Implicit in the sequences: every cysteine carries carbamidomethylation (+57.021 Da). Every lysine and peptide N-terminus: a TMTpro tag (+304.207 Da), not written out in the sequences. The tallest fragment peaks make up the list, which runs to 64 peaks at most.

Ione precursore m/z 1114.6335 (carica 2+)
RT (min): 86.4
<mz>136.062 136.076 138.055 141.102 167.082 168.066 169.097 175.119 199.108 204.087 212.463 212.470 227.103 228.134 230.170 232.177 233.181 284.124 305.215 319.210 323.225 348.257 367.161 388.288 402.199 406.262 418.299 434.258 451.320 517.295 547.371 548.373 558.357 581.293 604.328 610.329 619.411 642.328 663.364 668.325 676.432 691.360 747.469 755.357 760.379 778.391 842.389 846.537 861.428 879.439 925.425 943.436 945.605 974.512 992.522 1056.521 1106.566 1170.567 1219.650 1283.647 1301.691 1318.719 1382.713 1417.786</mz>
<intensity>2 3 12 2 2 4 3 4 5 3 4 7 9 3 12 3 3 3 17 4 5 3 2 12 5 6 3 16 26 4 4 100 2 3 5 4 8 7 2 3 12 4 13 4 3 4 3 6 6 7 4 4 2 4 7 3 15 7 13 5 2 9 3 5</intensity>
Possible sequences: {"EM(ox)SSSTLNLVVAGAPK": "99%"}
Modified residues: oxidation on M2
Elemental formula: C84[13C]14H168N20[15N]4O31S
Theoretical neutral mass: 2227.2379 Da
Error: +6.5 ppm
Explained intensity: 69%
Bonds covered: 15 of 15
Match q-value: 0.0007
Protein's organism: Mus musculus
Measured neutral mass: 2227.252 Da
Identified fragments: 451.320 y1, 548.373 y2, 619.411 y3, 676.432 y4, 747.469 y5, 846.537 y6, 945.605 y7, 434.258 b1, 581.293 b2, 668.325 b3, 755.357 b4, 842.389 b5, 943.436 b6, 1056.521 b7, 1170.567 b8, 1283.647 b9, 1382.713 b10, 517.295 b2-CH4SO, 604.328 b3-CH4SO, 691.360 b4-CH4SO, 778.391 b5-CH4SO, 879.439 b6-CH4SO, 925.425 b6-H2O, 992.522 b7-CH4SO, 1106.566 b8-CH4SO, 1219.650 b9-CH4SO, 1318.719 b10-CH4SO, 1417.786 b11-CH4SO, 406.262 a1, 141.102 internal AP-CO, 169.097 internal AP, 228.134 internal LN, 305.215 cleaved tag

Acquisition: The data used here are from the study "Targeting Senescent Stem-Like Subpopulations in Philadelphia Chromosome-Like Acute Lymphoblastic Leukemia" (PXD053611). The sample analysed here came from Mus musculus. Conditions of this sample: run type: fraction series; material: leukemia cells from xenograft; health: CRLF2-rearranged Ph-like B-cell acute lymphoblastic leukemia; treatment: ruxolitinib in vivo; extract: TiO2 phosphopeptide enrichment; mixed channels: ruxolitinib 0, 3, 7, 28, 56 days in two xenograft models; fraction: 17. The sample was digested using trypsin. Run on Q Exactive HF, fragmented with HCD.